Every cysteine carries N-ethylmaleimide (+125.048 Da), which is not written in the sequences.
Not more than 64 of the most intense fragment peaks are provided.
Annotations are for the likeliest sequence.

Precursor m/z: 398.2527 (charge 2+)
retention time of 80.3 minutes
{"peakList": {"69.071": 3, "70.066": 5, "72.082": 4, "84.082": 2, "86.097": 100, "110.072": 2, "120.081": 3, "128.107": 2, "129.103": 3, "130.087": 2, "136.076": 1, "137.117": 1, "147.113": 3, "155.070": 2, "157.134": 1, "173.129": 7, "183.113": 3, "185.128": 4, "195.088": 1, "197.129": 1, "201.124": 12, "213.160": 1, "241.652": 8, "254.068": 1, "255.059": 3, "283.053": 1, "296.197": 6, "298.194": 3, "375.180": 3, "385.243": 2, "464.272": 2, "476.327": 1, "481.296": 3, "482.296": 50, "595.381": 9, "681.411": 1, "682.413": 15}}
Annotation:
y1: 185.128
y3: 385.243
y4: 482.296
y4^2: 241.652
y5: 595.381
y5^2: 298.194
y6: 682.413
b2: 201.124
b2-H2O: 183.113
b3-H2O: 296.197
a2: 173.129
immonium P: 70.066
immonium L/I: 86.097
Putative IDs:
1. ISIPSLR(+10), probability 0.99
Formula: C29[13C]6H64N6[15N]4O10
Calculated monoisotopic mass: 794.4890 Da
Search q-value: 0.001
Protein match: LD14179p (Dmel\CG17249, Q9W0B6)
Position in protein: 151-157
Neutral mass: 794.491 Da
Residues whose order the peaks leave open: S5-L6

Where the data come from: The sample derives from Drosophila melanogaster. Sample conditions: strain: S2R+; material: cells; silac mix: Hakai knockdown (heavy) vs lacZ control knockdown (light), forward. Enzymatic digestion was performed using trypsin. Peptides were fragmented with HCD and the spectra were recorded on Q Exactive Plus.